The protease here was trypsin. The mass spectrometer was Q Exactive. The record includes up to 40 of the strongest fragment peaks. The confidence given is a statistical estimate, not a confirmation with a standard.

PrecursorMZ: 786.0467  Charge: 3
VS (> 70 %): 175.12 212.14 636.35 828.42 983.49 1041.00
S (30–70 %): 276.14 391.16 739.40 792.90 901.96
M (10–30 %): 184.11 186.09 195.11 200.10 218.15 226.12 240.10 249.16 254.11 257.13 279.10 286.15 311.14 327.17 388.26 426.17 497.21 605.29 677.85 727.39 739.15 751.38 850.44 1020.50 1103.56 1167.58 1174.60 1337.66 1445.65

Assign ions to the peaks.
175.12 [y1], 186.09 [internal AN], 200.10 [internal AQ], 212.14 [b2-CH4SO], 276.14 [b2], 279.10 [internal DY], 286.15 [y2-NH3], 311.14 [internal YF], 327.17 [b3-CH4SO], 391.16 [b3], 426.17 [internal DYF], 497.21 [internal DYFA], 636.35 [y5], 677.85 [y11²⁺], 751.38 [y6], 792.90 [y13²⁺], 828.42 [y14²⁺], 850.44 [y7], 901.96 [y15²⁺], 983.49 [y16²⁺], 1041.00 [y17²⁺], 1103.56 [y9-NH3], 1174.60 [y10-NH3], 1337.66 [y11-NH3]

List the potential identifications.
- M[Oxidation]KDYFAMVYANRVDVYAQR | 99%

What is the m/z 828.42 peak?
m/z 828.42, ion y14²⁺, the last 14 residues (AMVYANRVDVYAQR), charge 2+.